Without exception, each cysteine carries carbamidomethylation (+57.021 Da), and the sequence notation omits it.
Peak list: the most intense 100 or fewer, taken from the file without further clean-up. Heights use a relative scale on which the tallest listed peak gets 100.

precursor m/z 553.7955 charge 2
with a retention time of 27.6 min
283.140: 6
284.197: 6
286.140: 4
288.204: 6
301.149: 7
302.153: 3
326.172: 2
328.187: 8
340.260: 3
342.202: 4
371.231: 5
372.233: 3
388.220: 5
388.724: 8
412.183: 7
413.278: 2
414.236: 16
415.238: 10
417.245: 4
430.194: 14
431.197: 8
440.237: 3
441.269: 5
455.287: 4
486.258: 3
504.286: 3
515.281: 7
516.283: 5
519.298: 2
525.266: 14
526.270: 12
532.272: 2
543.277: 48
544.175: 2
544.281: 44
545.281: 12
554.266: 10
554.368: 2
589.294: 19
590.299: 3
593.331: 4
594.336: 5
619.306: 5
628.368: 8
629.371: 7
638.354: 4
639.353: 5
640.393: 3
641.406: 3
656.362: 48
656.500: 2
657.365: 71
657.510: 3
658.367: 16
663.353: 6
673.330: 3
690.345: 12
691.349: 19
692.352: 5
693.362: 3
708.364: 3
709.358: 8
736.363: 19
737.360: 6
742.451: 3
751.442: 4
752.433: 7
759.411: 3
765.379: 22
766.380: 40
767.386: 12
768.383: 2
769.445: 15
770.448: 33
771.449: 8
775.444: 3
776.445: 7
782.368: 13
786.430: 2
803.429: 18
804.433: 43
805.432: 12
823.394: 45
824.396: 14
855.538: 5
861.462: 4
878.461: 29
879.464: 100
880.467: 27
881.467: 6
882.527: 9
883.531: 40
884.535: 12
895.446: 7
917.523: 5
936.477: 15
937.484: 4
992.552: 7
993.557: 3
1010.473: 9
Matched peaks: y2 = 288.20 | y3 = 417.25 | y4 = 532.27 | y5 = 589.29 | y6 = 736.36 | y7 = 823.39 | y8 = 936.48 | b3 = 284.20 | b4 = 371.23 | b7 = 690.35 | b4 isotope = 372.23 | y5 isotope = 590.30 | y6 isotope = 737.36 | y7 isotope = 824.40 | y8 isotope = 937.48
ID: GLLSFGDEIR [90%]
Formula: C49H79N13O16
Precursor mass error: -0.3 ppm
Backbone bonds with an ion: 7 of 9
Stretches of unproven order: G1-L2, I9-R10

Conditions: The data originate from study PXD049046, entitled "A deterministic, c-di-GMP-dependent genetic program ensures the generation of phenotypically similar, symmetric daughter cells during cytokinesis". Sample species: Myxococcus xanthus. The digestion used trypsin. How were the spectra acquired? On Orbitrap Exploris 480, using HCD.